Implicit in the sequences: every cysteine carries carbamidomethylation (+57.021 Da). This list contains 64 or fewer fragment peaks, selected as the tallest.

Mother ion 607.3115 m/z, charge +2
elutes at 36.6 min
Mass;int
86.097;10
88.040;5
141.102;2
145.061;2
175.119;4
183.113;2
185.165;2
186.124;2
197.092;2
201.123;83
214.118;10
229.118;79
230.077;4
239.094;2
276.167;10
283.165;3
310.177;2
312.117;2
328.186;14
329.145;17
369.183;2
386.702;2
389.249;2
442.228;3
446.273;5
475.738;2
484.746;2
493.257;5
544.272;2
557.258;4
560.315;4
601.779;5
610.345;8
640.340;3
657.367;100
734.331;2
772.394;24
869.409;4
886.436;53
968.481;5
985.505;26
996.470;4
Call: DIVNDPNGITR, probability 99%
Mods: none
Elemental formula: C50H84N16O19
Theoretical neutral mass: 1212.6099 Da
Error: -1.2 ppm
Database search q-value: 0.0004
Taxon: Synechocystis sp.
Measured neutral mass: 1212.608 Da
Termini: one end was not made by the enzyme
What each peak is: 657.367 (y6), 201.123 (a2), 229.118 (b2), 886.436 (y8), 985.505 (y9), 772.394 (y7), 329.145 (VND internal), 328.186 (b3), 214.118 (VN internal), 276.167 (y2), 86.097 (immonium L/I), 446.273 (y4), 968.481 (y9-NH3), 493.257 (y9^2), 88.040 (a1), 560.315 (y5), 869.409 (y8-NH3), 230.077 (ND internal), 175.119 (y1), 557.258 (b5), 640.340 (y6-NH3), 442.228 (b4), 386.702 (y7^2), 186.124 (VN-CO internal), 310.177 (b3-H2O), 484.746 (y9-NH3^2), 389.249 (y3)

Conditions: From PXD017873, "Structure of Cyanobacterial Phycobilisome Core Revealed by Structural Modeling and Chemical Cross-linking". This sample is of Synechocystis sp. PCC 6803 substr. GT-S origin. Conditions of this sample: treatment: BS3 chemical cross-linking. enzyme=trypsin. The mass spectrometer used for acquisition was Q Exactive HF.